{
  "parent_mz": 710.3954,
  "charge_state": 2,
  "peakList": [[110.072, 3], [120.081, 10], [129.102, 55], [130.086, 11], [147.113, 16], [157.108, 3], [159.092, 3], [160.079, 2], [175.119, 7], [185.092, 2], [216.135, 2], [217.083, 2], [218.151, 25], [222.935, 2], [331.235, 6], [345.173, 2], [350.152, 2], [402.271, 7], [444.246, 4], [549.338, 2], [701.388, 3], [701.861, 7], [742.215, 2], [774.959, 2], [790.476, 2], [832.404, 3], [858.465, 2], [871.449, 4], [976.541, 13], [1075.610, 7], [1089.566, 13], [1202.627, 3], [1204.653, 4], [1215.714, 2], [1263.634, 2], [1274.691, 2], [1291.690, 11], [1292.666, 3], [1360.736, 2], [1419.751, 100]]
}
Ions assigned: 147.113 [y1]; 218.151 [y2]; 331.235 [y3]; 402.271 [y4]; 549.338 [y5]; 790.476 [y7]; 976.541 [y9]; 1075.610 [y10]; 1204.653 [y11]; 1291.690 [y12]; 216.135 [b2]; 345.173 [b3]; 444.246 [b4]; 871.449 [b8]; 1089.566 [b10]; 1202.627 [b11]; 129.102 [y1-H2O]; 130.086 [y1-NH3]; 701.388 [p-H2O++]; 217.083 [int SE]; 120.081 [immonium F]
Leading candidate: KSEVGEQLFALAK, confident, 99%
Mods: none
Molecular formula: C64H106N16O20
Calculated mass: 1418.7769 Da
Bond coverage: 10 of 12
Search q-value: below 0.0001
Protein match: Aspartate--tRNA(Asp/Asn) ligase (aspS2, A0A060HJF1)
Location: 102-114
Species: Nitrososphaera viennensis
Precursor neutral mass: 1418.776 Da
Order not fixed by the main ion series: G5-E6, Q7-L8

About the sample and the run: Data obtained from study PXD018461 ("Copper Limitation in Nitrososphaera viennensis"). Organism of origin: Nitrososphaera viennensis EN76. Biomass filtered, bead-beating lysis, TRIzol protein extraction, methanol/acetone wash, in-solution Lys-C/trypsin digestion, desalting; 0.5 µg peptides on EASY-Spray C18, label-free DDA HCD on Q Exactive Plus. Recorded for this sample: strain: EN76; material: cells; treatment: copper limitation (TETA chelator); time: 13 days; extract: TRIzol protein extract. Peptides were generated by digestion with trypsin. MS/MS acquired on Q Exactive Plus. Charge deconvolution was applied to those fragments whose charge was readable.